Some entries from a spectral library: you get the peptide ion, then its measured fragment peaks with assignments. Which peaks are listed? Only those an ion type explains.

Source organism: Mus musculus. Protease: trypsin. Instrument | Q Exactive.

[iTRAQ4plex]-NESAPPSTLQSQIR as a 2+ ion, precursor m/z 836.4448
145.108 300 whole tag
158.092 84 y1-NH3
175.119 408 y1
231.157 65 a1
259.153 241 b1
271.176 79 y2-NH3
360.200 125 a2
388.195 275 b2
457.215 339 b3-H2O
475.227 457 b3
503.296 84 y4
518.269 145 a4
528.254 240 b4-H2O
546.266 294 b4
563.813 85 y10²⁺
624.336 99 int. PPSTLQ
744.435 71 y6
932.516 178 y8
1029.568 418 y9
1109.598 253 y10-NH3
1126.621 999 y10
1197.659 161 y11
1284.699 182 y12
1413.732 93 y13
Confidence in the match: 0.99

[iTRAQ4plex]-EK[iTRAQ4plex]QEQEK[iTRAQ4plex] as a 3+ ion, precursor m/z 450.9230
145.109 407 whole tag
246.157 92 a1
274.153 66 b1
291.214 999 y1
337.708 156 b3²⁺
402.251 236 y2-H2O
420.255 191 y2
445.249 150 parent-NH3³⁺
466.259 108 b5²⁺
530.306 112 y3-H2O
531.291 221 y3-NH3
539.315 96 y6²⁺
548.315 70 y3
659.350 146 y4-H2O
677.357 119 y4
788.401 90 y5-NH3
805.424 56 y5
Confidence in the match: 0.99

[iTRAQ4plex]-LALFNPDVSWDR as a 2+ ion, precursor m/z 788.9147
120.081 103 immonium F
145.108 377 whole tag
158.092 66 y1-NH3
159.092 241 immonium W
175.119 810 y1
212.103 69 int. NP
213.087 156 int. PD
230.198 163 a1
258.193 369 b1
262.119 85 int. FN
273.119 103 y2-NH3
274.118 66 int. SW
290.146 64 y2
301.236 74 a2
312.155 102 int. PDV
327.129 46 int. NPD
329.231 619 b2
389.146 45 int. SWD
399.187 74 int. PDVS
414.320 363 a3
426.198 45 int. NPDV
442.315 673 b3
459.198 78 y3-NH3
476.225 62 y3
546.231 63 y4-NH3
561.389 107 a4
563.257 139 y4
589.383 138 b4
644.314 60 y5-H2O
662.326 999 y5
700.294 60 int. PDVSWD
703.427 204 b5
760.327 94 y6-NH3
777.354 84 y6
856.394 46 y7-H2O
857.381 88 y7-NH3
874.406 537 y7
915.504 41 b7
971.422 144 y8-NH3
988.449 313 y8
1135.517 454 y9
1248.602 201 y10
1319.639 333 y11
Confidence in the match: 0.99

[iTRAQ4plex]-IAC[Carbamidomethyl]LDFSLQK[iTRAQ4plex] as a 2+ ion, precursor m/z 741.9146
120.081 172 immonium F
145.108 928 whole tag
230.198 246 a1
232.075 111 int. AC[Carbamidomethyl]
258.193 377 b1
291.215 999 y1
329.231 191 b2
345.159 74 int. AC[Carbamidomethyl]L
389.149 184 int. C[Carbamidomethyl]LD
401.264 221 y2-H2O
402.246 525 y2-NH3
419.274 442 y2
460.187 91 int. AC[Carbamidomethyl]LD
461.267 236 a3
489.262 364 b3
515.331 125 y3-NH3
532.358 389 y3
574.350 85 a4
602.346 115 b4
619.390 420 y4
717.373 666 b5
766.459 503 y5
864.445 144 b6
881.486 287 y6
933.462 146 b7-H2O
951.472 84 b7
994.569 158 y7
1154.600 139 y8
1225.637 243 y9
Confidence in the match: 0.99